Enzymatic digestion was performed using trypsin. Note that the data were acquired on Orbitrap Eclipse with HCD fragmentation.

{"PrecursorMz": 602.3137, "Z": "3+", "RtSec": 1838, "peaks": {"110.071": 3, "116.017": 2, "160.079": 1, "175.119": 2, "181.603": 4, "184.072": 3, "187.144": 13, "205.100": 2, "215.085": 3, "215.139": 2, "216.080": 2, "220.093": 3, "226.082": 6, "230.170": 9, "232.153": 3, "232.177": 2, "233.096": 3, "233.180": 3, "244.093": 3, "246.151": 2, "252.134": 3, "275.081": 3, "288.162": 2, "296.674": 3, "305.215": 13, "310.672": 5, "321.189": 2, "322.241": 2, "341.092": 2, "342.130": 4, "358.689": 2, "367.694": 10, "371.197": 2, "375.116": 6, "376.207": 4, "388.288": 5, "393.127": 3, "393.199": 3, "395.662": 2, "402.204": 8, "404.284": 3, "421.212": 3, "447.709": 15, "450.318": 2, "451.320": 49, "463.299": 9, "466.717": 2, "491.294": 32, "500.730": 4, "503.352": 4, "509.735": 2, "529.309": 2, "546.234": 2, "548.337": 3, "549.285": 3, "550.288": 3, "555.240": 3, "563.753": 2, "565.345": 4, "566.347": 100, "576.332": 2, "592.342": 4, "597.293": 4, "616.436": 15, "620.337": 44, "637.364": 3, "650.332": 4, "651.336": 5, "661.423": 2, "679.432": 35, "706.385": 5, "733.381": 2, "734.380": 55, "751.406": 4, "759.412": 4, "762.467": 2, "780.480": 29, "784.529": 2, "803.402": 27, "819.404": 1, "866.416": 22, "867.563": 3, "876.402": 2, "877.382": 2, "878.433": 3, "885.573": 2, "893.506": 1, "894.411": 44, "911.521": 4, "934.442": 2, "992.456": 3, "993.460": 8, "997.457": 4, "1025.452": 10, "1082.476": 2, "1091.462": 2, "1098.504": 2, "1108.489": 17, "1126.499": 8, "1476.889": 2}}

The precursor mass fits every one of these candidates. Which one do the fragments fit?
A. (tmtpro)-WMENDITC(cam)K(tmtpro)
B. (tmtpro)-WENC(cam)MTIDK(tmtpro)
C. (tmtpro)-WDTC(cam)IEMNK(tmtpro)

Choose B, (tmtpro)-WENC(cam)MTIDK(tmtpro). Counting the matched b and y ions gives 2 for A, 11 for B and 2 for C.

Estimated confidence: 99%
Peak assignments:
187.144: int. TI-CO
205.100: int. MT-CO
215.085: int. MT-H2O
215.139: int. TI
226.082: int. EN-H2O
233.096: int. MT
244.093: int. EN
275.081: int. NC(cam)
305.215: whole tag
375.116: int. C(cam)MT-H2O
393.127: int. C(cam)MT
451.320: y1
463.299: a1
491.294: b1
548.337: y2-H2O
566.347: y2
592.342: a2
620.337: b2
661.423: y3-H2O
679.432: y3
706.385: a3
734.380: b3
762.467: y4-H2O
780.480: y4
866.416: a4
876.402: b4-H2O
877.382: b4-NH3
893.506: y5-H2O
894.411: b4
911.521: y5
997.457: a5
1025.452: b5
1098.504: a6
1108.489: b6-H2O
1126.499: b6